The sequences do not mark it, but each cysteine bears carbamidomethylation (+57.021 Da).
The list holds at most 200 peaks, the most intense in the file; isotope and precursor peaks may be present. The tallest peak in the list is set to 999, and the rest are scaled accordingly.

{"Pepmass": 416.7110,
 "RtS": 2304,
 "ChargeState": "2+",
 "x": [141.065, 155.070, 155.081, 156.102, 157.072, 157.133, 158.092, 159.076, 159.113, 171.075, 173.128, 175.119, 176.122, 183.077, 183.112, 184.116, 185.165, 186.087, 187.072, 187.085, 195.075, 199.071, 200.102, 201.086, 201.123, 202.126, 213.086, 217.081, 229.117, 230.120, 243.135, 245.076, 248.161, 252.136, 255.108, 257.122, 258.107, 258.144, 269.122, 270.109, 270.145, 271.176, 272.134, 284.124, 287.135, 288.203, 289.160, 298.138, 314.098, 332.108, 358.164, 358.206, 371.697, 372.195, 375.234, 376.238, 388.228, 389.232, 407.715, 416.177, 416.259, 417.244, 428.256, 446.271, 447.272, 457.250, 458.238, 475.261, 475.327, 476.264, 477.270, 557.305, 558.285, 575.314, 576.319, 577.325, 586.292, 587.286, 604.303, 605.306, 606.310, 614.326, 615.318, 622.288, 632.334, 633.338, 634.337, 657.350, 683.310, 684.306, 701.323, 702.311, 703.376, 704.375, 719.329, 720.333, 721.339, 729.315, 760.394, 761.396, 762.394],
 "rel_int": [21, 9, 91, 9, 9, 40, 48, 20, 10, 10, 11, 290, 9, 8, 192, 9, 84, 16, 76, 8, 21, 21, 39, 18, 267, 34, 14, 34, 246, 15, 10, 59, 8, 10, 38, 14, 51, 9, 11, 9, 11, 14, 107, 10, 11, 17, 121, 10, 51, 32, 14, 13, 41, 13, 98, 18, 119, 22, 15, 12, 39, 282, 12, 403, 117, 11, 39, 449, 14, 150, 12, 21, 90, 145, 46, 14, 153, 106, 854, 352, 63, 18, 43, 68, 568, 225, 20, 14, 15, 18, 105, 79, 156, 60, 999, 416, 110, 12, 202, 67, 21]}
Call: LDESVNR
Probability: 0.99
Could also be: none in contention
Modified residues: none; Molecular formula: C33H57N11O14; Monoisotopic mass: 831.4086 Da; Precursor mass error: -1.4 ppm; Explained intensity: 57%; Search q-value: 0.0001; Protein: LPS-assembly protein LptD (lptD, Q8XA13); Residues: 474-480
Annotation:
158.092 → y1-NH3
175.119 → y1
176.122 → y1 M+1
199.071 → int. ES-H2O
201.123 → a2
202.126 → a2 M+1
217.081 → int. ES
229.117 → b2
230.120 → b2 M+1
245.076 → int. DE
272.134 → y2-NH3
289.160 → y2
314.098 → int. DES-H2O
332.108 → int. DES
358.164 → b3
388.228 → y3
389.232 → y3 M+1
457.250 → y4-H2O
458.238 → y4-NH3
475.261 → y4
476.264 → y4 M+1
477.270 → y4 M+2
586.292 → y5-H2O
604.303 → y5
605.306 → y5 M+1
606.310 → y5 M+2
701.323 → y6-H2O
702.311 → y6-NH3
719.329 → y6
720.333 → y6 M+1
721.339 → y6 M+2

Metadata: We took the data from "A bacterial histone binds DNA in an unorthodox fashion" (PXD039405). Experimental condition: organism: Bdellovibrio bacteriovorus; material: cells; extract: whole cell extract; method: Q Exactive, HCD, 120 min gradient. For digestion, trypsin was used. Fragmentation by HCD.